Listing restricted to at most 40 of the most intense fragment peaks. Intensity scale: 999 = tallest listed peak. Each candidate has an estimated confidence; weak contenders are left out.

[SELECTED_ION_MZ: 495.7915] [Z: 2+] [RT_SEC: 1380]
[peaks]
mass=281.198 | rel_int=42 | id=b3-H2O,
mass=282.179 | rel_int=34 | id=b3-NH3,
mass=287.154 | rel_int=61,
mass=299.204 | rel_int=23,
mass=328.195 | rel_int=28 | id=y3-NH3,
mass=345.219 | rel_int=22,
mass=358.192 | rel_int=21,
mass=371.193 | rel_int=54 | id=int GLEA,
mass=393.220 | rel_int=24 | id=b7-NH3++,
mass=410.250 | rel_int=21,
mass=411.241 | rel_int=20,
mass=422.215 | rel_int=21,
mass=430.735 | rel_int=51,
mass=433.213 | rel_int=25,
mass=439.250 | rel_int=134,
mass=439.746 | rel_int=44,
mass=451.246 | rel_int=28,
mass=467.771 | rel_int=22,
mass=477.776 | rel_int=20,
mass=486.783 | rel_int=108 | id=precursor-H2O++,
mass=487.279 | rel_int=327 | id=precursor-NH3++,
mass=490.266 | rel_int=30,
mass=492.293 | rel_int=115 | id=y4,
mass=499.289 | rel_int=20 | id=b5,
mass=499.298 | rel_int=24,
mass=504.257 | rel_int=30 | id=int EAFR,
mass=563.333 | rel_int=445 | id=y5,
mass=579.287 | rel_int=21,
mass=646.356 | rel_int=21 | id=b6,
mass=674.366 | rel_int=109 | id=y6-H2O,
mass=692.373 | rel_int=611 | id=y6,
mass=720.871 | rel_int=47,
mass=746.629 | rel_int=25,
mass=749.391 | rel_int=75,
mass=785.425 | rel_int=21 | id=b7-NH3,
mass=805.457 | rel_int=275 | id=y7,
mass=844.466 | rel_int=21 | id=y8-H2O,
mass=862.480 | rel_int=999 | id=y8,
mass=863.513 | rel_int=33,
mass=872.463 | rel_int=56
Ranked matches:
1) KGLEAFRGL	firm
Theoretical neutral mass: 989.5658 Da
Precursor error: +2.7 ppm
Bonds covered: 6 of 8
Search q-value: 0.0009
Neutral mass: 989.568 Da

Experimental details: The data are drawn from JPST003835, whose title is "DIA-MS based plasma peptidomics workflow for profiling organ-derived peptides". The material is from Mus musculus. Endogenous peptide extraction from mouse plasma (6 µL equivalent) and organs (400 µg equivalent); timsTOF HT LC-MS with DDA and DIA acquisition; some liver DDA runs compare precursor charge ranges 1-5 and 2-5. Experimental condition: material: plasma; extract: endogenous peptide extract. These are peptides measured without any protease digest. Mass spectrometer used: timsTOF HT.